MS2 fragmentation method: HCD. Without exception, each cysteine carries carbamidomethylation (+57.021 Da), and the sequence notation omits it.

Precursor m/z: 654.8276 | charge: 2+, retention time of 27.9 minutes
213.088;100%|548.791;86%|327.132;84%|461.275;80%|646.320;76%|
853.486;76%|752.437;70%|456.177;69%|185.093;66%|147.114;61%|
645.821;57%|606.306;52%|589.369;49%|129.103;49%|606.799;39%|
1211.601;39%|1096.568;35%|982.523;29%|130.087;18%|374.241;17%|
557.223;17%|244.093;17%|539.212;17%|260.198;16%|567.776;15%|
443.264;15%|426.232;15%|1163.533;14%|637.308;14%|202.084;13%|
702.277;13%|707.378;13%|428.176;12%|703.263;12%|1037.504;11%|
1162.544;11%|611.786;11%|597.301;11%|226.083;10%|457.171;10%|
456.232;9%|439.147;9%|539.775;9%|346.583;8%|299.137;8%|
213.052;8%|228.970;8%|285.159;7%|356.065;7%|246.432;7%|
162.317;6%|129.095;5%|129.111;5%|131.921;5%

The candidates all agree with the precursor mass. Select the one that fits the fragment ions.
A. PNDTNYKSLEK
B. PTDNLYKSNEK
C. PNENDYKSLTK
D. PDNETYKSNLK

Answer: D
Matched b and y ions stand at 7 for A, 5 for B, 4 for C and 17 for D.

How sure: confident
Fragment annotation: y1-18 129.103 | y1-17 130.087 | y1 147.114 | a2 185.093 | internal SN 202.084 | b2 213.088 | internal NE-18 226.083 | internal NE 244.093 | y2 260.198 | a3 299.137 | b3 327.132 | y3 374.241 | b4-17 439.147 | y4-18 443.264 | b4 456.177 | y4 461.275 | b5-18 539.212 | y9-18^2 539.775 | y9^2 548.791 | b5 557.223 | y5 589.369 | y10-18^2 597.301 | y10^2 606.306 | precursor-18^2 645.821 | precursor-17^2 646.320 | b6-18 702.277 | b6-17 703.263 | y6 752.437 | y7 853.486 | y8 982.523 | y9 1096.568 | b10 1162.544 | y10 1211.601